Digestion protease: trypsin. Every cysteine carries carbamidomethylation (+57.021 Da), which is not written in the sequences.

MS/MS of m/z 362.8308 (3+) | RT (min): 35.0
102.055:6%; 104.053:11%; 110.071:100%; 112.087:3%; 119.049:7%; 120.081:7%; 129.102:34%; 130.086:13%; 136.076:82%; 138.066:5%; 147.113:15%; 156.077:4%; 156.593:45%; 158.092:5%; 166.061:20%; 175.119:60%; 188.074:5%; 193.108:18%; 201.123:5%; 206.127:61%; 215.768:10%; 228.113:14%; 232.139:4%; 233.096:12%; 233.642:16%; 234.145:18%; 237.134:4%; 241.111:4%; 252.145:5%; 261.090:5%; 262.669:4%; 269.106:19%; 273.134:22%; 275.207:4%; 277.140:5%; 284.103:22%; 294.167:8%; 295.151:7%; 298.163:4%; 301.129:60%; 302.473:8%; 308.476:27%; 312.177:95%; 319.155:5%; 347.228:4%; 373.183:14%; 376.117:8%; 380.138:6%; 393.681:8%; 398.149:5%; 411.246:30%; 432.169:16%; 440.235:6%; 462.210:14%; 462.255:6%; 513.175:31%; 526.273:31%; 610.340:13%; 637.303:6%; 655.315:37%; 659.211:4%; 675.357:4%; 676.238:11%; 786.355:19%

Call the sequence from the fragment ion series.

Precursor neutral mass is 1085.471 Da (m/z 362.8308, charge state 3+).

The y ions, taken from the C-terminus, build up from water plus a proton (19.018):
y1 175.119: +156.101 = R
y2 312.177: +137.058 = H
y3 411.246: +99.069 = V
y4 526.273: +115.027 = D
y5 655.315: +129.042 = E
y6 786.355: +131.040 = M
Delta mass, final y ion to intact peptide (MH+): 300.12 = a gap, perhaps H + Y, or N + W

The b-ion series, read from the N-terminus, with a start of 1.007 (one proton):
b2 301.129: +300.122 = a gap, perhaps H + Y, or N + W
b3 432.169: +131.040 = M
b5 676.238: +244.069 = a gap, perhaps D + E, or M(+15.99) + P
Taking water and the last b ion from MH+ leaves 392.23 = residues left unassigned

Reading, N- to C-terminus: {300.122}MEDVHR (unresolved stretches are given as masses).

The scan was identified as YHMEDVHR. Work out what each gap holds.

The gap of 300.122 is YH, calculated 300.122.
Total: 1085.471 Da calculated, 1085.471 Da from the precursor.

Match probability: 99%
Matched peaks: 175.119: y1; 312.177: y2; 156.593: y2^2; 411.246: y3; 206.127: y3^2; 526.273: y4; 655.315: y5; 786.355: y6; 393.681: y6^2; 462.210: y7^2; 308.476: y7^3; 301.129: b2; 432.169: b3; 676.238: b5; 158.092: y1-17; 294.167: y2-18; 295.151: y2-17; 637.303: y5-18; 319.155: y5-18^2; 273.134: a2; 233.096: internal ME-28; 237.134: internal VH; 241.111: internal HM-28; 261.090: internal ME; 269.106: internal HM; 376.117: internal MED; 380.138: internal HME-18; 398.149: internal HME; 513.175: internal HMED; 102.055: immonium E; 104.053: immonium M; 110.071: immonium H; 112.087: immonium R-17; 136.076: immonium Y